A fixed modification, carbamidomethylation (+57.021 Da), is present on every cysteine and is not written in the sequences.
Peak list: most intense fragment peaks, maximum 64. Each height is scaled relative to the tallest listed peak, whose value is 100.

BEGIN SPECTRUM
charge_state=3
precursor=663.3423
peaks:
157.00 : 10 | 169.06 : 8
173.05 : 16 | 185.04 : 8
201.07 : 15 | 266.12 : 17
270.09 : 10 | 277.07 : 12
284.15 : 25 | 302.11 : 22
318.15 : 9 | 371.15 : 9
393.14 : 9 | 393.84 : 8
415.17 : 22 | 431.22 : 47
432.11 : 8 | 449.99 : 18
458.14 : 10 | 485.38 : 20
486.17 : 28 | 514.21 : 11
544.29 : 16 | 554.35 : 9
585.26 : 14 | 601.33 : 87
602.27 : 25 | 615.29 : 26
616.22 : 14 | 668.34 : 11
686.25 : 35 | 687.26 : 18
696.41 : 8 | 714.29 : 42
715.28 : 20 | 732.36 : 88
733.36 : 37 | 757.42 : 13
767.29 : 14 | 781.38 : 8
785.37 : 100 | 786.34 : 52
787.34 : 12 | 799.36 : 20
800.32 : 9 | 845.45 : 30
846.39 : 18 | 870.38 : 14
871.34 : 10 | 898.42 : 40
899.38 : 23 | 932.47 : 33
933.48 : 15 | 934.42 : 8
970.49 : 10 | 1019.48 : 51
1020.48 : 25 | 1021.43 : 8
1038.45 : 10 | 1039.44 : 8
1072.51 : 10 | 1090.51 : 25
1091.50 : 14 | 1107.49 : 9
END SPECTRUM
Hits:
1. VPSTEAEALASSLMGLFEK(+8) (0.99)
Mods: a heavy SILAC label on K19 | Intensity explained: 68% | Backbone bonds with an ion: 12 of 18 | Protein: Rab GDP dissociation inhibitor beta (GDI2, P50395) | Protein positions: 119-137 | Organism: Homo sapiens | Neutral mass: 1987.005 Da | Order taken from the database: V1-E5, F17-K19
Matched peaks: {"y3": 431.22, "y4": 544.29, "y5": 601.33, "y6": 732.36, "y7": 845.45, "y8": 932.47, "y9": 1019.48, "y10": 1090.51, "b5": 514.21, "b6": 585.26, "b7": 714.29, "b8": 785.37, "b9": 898.42, "b9²⁺": 449.99, "b10²⁺": 485.38, "y10-H2O": 1072.51, "b7-H2O": 696.41, "b8-H2O": 767.29, "b11-H2O": 1038.45, "a2": 169.06, "b3-H2O or y2-H2O": 266.12, "y2 or b3": 284.15, "y3 isotope": 432.11, "b7 isotope": 715.28, "y6 isotope": 733.36, "b8 isotope": 786.34, "y7 isotope": 846.39, "b9 isotope": 899.38, "y8 isotope": 933.48, "y9 isotope": 1020.48, "b11-H2O isotope": 1039.44, "y10 isotope": 1091.50}

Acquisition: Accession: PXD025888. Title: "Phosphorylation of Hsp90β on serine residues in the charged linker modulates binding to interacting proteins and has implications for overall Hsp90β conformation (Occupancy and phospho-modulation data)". Biological source: Homo sapiens. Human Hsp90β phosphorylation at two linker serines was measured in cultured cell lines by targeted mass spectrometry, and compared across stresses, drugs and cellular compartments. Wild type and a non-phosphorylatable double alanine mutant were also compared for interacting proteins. Mass spectrometer used: Orbitrap Fusion. Fragments were measured at unit resolution, so match them within 0.5 m/z.